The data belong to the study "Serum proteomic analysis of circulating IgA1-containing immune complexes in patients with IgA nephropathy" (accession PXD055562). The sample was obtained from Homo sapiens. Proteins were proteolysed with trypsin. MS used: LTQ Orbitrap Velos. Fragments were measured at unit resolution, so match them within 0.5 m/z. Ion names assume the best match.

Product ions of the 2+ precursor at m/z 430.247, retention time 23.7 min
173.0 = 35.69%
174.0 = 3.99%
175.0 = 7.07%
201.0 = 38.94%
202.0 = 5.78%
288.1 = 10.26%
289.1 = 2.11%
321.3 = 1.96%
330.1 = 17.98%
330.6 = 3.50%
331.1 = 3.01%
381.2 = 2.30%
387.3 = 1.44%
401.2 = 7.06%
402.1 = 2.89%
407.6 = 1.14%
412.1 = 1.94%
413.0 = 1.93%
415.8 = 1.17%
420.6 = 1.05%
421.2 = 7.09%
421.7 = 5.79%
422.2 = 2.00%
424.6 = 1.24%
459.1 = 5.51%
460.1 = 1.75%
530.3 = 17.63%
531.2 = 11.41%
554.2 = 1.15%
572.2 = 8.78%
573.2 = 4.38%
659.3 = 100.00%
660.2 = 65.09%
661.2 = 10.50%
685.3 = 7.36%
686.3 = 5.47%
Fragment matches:
531.2 → y5
659.3 → y6 +K
330.1 → y6^2
201.0 → b2 +LS
173.0 → a2
421.2 → p-18^2
Interpretation: LSKELQAA, 90%
Formula: C37H66N10O13
Intensity explained: 52%
Bond coverage: 2 of 7
Organism: Homo sapiens
Neutral mass: 858.479 Da